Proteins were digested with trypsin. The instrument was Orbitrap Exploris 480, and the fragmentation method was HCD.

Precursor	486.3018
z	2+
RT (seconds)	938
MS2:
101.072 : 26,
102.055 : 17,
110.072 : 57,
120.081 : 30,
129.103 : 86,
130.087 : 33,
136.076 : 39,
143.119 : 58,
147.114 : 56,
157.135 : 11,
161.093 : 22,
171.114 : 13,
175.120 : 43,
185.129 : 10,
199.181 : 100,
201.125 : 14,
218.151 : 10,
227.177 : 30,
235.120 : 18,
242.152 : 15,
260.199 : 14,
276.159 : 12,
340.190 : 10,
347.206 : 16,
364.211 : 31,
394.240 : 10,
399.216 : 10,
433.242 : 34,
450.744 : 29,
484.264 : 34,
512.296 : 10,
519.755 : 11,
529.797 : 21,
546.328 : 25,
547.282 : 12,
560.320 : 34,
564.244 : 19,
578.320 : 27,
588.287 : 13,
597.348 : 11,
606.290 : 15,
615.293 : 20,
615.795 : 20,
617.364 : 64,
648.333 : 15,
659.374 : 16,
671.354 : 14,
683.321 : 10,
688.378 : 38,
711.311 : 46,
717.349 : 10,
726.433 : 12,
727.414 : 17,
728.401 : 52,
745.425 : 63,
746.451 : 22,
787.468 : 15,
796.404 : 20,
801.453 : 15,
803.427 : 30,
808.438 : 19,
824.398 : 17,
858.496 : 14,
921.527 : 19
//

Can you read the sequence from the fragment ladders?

With a charge of 2+, the precursor at m/z 486.3018 amounts to 970.589 Da as a neutral molecule.

y ladder, starting at 19.018 for water plus a proton, read from the C-terminus:
y1 147.114: +128.096 = K
y2 218.151: +71.037 = A
y4 433.242: +215.091 = maybe N + T, or Q + S; order not shown
y5 546.328: +113.086 = L/I
y6 617.364: +71.036 = A
y7 745.425: +128.061 = Q
The gap from the last y ion to the whole peptide (MH+) is 226.17, which corresponds to a mass that would fit L/I + L/I

From these steps alone: (226.17 Da)QAL(215.091 Da)AK. I and L are not distinguished.

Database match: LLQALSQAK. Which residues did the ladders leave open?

226.17 = LL (calculated 226.168)
215.091 = SQ (calculated 215.091)
Peptide mass: 970.581 Da (calculated).

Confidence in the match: 0.99
Peak assignments:
147.114	y1+
218.151	y2+
433.242	y4+
546.328	y5+
617.364	y6+
745.425	y7+
227.177	b2+
129.103	y1-H2O+
130.087	y1-NH3+
201.125	y2-NH3+
727.414	y7-H2O+
728.401	y7-NH3+
364.211	y7-H2O++
199.181	a2+
101.072	Q immonium